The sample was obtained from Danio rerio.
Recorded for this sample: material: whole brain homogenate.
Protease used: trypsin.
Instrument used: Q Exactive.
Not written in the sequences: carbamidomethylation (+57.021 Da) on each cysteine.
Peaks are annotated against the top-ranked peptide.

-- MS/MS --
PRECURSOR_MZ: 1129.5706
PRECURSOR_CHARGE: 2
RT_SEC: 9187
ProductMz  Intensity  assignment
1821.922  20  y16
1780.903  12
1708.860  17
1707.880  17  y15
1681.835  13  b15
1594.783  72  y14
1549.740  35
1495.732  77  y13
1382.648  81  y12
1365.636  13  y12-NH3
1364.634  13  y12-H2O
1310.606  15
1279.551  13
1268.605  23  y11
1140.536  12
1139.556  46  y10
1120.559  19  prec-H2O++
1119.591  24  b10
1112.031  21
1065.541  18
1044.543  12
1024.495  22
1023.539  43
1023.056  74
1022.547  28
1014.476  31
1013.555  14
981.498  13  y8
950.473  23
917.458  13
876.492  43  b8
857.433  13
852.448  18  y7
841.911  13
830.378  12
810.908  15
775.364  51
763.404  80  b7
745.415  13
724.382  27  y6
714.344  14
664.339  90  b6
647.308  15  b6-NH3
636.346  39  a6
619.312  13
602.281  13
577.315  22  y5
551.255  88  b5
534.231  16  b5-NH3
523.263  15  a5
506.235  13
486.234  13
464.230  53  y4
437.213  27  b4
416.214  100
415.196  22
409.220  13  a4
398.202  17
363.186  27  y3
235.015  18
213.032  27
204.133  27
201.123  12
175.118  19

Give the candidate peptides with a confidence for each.
LGEHNIVINEGTEQFITSEK (confidence 0.99)

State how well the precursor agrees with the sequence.
A theoretical m/z of 1129.5686 puts the error at +1.8 ppm.

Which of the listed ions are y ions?
y3, y4, y5, y6, y7, y8, y10, y11, y12, y13, y14, y15 and y16.